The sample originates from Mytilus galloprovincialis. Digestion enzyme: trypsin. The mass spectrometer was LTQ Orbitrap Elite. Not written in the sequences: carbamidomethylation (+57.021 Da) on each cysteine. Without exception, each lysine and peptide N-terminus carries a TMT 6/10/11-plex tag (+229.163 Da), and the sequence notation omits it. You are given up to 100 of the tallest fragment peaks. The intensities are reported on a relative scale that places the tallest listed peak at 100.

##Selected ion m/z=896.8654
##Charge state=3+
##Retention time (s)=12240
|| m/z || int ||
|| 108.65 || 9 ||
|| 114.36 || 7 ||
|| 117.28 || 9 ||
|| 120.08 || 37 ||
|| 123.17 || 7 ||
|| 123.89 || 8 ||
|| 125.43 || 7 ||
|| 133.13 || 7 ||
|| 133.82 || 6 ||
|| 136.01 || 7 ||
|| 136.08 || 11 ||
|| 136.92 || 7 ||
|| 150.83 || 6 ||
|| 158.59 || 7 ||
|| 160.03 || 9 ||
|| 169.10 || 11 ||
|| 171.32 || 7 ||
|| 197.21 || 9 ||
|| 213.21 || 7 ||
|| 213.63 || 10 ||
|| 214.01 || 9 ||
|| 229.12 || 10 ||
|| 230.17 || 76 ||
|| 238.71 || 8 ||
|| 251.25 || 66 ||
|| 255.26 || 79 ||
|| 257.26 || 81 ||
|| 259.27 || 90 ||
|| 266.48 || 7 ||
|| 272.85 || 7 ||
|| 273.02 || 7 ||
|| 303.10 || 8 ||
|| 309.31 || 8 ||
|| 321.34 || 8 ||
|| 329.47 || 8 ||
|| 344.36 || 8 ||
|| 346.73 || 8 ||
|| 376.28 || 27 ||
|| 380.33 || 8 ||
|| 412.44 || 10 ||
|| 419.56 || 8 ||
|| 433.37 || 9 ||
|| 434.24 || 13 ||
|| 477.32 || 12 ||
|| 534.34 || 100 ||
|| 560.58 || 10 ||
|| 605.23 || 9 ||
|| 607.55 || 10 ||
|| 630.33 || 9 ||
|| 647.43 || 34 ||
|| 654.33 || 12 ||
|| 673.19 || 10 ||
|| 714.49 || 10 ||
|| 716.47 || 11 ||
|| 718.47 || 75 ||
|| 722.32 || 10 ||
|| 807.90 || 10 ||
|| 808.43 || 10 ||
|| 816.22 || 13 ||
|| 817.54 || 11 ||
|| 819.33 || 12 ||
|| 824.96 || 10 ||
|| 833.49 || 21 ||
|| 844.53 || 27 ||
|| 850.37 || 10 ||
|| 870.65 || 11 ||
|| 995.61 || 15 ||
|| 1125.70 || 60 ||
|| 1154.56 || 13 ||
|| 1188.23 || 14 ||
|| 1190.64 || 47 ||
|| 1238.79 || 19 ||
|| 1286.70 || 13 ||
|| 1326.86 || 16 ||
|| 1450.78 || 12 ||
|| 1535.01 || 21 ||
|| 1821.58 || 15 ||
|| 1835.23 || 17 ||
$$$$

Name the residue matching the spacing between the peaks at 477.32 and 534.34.
It works out to 57.02, which fits glycine (G) (residue mass 57.02).

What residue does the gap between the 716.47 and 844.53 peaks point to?
It works out to 128.06, which fits glutamine (Q) (residue mass 128.06).

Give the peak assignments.
y1 376.28
y2 477.32
y3 534.34
y4 647.43
y5 718.47
y6 833.49
y9 1190.64
y11 1450.78
b2 716.47
b3 844.53
b6 1125.70
b7 1238.79
y10-NH3 1286.70
b5-NH3 995.61
imm(F) 120.08
tag ion 230.17

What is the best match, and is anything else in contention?
EKQPAIIFIDELDAIGTK
How sure: 99%

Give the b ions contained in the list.
b2, b3, b6 and b7.

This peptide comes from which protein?
26S proteasome regulatory subunit T5 (MGAL_10B045249, A0A8B6BI87), residues 266 to 283.

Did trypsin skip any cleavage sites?
The missed-cleavage count is 1, with no cut after K2.

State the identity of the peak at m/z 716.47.
m/z 716.47, ion b2, the first 2 residues (EK), charge 1+.